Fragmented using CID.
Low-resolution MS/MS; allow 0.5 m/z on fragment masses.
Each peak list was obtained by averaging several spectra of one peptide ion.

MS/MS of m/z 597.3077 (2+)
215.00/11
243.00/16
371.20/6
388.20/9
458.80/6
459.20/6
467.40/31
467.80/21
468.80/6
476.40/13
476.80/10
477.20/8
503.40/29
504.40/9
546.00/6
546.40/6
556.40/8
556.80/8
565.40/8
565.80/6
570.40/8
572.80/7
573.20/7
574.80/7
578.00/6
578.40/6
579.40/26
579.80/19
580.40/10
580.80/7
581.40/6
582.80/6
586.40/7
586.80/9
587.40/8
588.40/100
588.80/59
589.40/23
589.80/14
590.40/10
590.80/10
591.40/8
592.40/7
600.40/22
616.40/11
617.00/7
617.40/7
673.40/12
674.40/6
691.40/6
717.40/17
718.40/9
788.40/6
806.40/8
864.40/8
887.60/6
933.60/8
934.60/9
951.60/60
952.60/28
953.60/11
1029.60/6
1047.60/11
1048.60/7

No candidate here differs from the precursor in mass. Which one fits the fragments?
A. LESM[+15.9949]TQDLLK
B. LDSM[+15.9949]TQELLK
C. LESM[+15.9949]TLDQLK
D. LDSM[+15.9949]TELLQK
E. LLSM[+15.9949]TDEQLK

It's C: LESM[+15.9949]TLDQLK.

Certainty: very high, 99%
Peak annotations:
215.00  a2
243.00  b2
371.20  y3-NH3
388.20  y3
459.20  b4-H2O
467.40  y8-H2O++
476.40  y8++
503.40  y4
504.40  y4 M+1
578.40  b5
588.40  p-H2O++
616.40  y5
673.40  b6-H2O
674.40  b6-H2O M+1
691.40  b6
717.40  y6
718.40  y6 M+1
788.40  b7-H2O
806.40  b7
864.40  y7
933.60  y8-H2O
934.60  b8 or y8-NH3
951.60  y8
952.60  y8 M+1
1029.60  b9-H2O
1047.60  b9
1048.60  b9 M+1